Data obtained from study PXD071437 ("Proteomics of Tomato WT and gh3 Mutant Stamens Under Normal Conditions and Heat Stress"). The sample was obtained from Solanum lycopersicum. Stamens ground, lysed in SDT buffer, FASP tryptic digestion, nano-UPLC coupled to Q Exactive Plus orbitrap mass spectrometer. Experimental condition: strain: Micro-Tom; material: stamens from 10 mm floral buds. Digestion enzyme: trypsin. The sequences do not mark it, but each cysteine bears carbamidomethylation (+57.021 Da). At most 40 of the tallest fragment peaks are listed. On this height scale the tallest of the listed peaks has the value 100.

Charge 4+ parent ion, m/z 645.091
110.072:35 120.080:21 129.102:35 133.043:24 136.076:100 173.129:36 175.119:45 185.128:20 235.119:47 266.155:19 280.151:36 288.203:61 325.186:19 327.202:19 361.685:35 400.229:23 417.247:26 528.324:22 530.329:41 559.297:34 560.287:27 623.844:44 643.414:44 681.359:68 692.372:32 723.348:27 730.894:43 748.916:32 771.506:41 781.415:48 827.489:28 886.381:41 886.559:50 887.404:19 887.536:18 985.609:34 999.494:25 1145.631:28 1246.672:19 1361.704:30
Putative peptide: QTIPHYYLTVDTCVDKLIELR (0.99)
Explained intensity: 70%
Cleavages seen: 12 of 20
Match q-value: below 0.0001
Precursor neutral mass: 2576.335 Da
Identified fragments:
imm(H)	110.07
imm(C(cam))	133.04
imm(Y)	136.08
y1	175.12
internal-PH	235.12
b5-H2O++	280.15
y2	288.20
b3-H2O	325.19
b6-H2O++	361.69
y3	417.25
y4	530.33
b9++	559.30
b5-NH3	560.29
y10++	623.84
y5	643.41
y11++	681.36
b6-NH3	723.35
y12++	730.89
y6	771.51
y13++	781.42
y8	985.61
b8-NH3	999.49
y9	1145.63
y10	1246.67
y11	1361.70
Probable co-eluting peptide: LAAAILGGVDDIWIKPGAR [z=3] - b2 185.13, b4 327.20, y4 400.23, y5 528.32, y7 827.49